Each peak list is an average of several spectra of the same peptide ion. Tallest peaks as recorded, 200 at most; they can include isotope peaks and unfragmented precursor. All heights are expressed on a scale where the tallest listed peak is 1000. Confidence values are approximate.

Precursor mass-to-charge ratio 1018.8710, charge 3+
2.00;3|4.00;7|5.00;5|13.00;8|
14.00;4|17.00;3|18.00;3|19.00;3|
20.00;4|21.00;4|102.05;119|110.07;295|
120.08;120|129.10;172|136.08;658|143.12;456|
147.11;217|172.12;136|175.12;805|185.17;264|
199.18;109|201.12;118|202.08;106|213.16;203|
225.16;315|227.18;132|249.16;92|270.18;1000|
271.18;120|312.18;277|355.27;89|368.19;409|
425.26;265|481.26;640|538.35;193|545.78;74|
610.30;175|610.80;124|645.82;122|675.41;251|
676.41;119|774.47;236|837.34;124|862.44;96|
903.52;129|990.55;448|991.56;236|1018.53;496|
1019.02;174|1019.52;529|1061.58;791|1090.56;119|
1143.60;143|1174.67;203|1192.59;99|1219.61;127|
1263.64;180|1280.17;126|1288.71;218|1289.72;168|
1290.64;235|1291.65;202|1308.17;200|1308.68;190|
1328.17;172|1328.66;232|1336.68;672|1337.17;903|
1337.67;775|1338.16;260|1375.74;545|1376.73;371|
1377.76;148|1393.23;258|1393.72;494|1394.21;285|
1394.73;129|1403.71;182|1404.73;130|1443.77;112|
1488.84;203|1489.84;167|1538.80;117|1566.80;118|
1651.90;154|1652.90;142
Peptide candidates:
1. VAVIGGGNTAVEEALYLSNIASEVHLIHR plus a sodium ion in place of a proton (+21.982 Da), site not determined (99%)
From protein: Thioredoxin reductase (trxB, P0A9P4); Species: Escherichia coli
Peak identities: imm E = 102.05, imm H = 110.07, imm Y = 136.08, a2 = 143.12, y1 = 175.12, int. VI-CO = 185.17, int. LI-CO = 199.18, int. LS = 201.12, int. SN = 202.08, int. VI = 213.16, int. LI = 227.18, b3 = 270.18, b3 13C = 271.18, y2 = 312.18, y3 = 425.26, y4 = 538.35, y5 = 675.41, y5 13C = 676.41, y6 = 774.47, y7 = 903.52, y8 = 990.55, y8 13C = 991.56, y9 = 1061.58, b12 = 1090.56, y20++ = 1143.60, y10 = 1174.67, b13 = 1219.61, y11 = 1288.71, y11 13C = 1289.72, b14 = 1290.64, b14 13C = 1291.65, y24++ = 1308.17, y24++ 13C = 1308.68, y25-NH3++ = 1328.17, y25-NH3++ 13C = 1328.66, y25++ = 1336.68, y25++ 13C = 1337.17, y25++ 13C2 = 1337.67, y25++ 13C3 = 1338.16, y12 = 1375.74, y12 13C = 1376.73, y26++ = 1393.23, y26++ 13C = 1393.72, y26++ 13C2 = 1394.21, y26++ 13C3 = 1394.73, b15 = 1403.71, b15 13C = 1404.73, y13 = 1488.84, y13 13C = 1489.84, a16 = 1538.80, b16 = 1566.80, y14 = 1651.90, y14 13C = 1652.90

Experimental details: The sample was obtained from Escherichia coli. The peptide ions were fragmented by HCD.